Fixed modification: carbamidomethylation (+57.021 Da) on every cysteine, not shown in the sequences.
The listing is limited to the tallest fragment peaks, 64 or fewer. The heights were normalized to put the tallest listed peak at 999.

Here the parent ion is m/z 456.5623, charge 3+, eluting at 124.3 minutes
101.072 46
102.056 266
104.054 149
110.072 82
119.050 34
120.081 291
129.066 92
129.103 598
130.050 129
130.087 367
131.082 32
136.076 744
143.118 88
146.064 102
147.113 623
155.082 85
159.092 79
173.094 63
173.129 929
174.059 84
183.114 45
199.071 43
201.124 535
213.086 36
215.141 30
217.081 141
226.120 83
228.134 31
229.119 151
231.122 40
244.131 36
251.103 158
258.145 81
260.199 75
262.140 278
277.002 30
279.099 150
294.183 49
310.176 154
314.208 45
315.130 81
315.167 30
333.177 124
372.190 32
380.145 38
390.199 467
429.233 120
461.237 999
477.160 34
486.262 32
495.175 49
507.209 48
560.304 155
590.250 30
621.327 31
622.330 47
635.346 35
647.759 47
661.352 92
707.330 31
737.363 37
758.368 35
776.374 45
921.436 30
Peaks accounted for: 147.113 -> y1 +K, 262.140 -> y2 +D, 333.177 -> y3 +A, 390.199 -> y4 +G, 461.237 -> y5 +A, 231.122 -> y5^2, 560.304 -> y6 +V, 661.352 -> y7 +T, 776.374 -> y8 +D, 201.124 -> b2 +SL, 314.208 -> b3 +L, 429.233 -> b4 +D, 707.330 -> b6 +YD, 129.103 -> y1-H2O, 130.087 -> y1-NH3, 244.131 -> y2-H2O, 315.167 -> y3-H2O, 372.190 -> y4-H2O, 758.368 -> y8-H2O, 921.436 -> y9-H2O, 183.114 -> b2-H2O, 173.129 -> a2, 101.072 -> AG-CO internal, 129.066 -> AG internal, 199.071 -> DT-H2O internal, 217.081 -> DT internal, 228.134 -> VAG internal, 229.119 -> LD internal, 251.103 -> DY-CO internal, 279.099 -> DY internal, 315.130 -> AGAD internal, 380.145 -> YDT internal, 495.175 -> DYDT internal, 507.209 -> LDYD internal, 136.076 -> immonium Y
Top hit: SLLDYDTVAGADK [99%]
Modified residues: none; Molecular formula: C59H94N14O23; Intensity explained: 76%; Observed mass: 1366.665 Da

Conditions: Source organism: Homo sapiens. Sample details: material: colorectal tissue, microdissected cells (FFPE); clinical group: adenoma. The spectra were recorded with HCD fragmentation.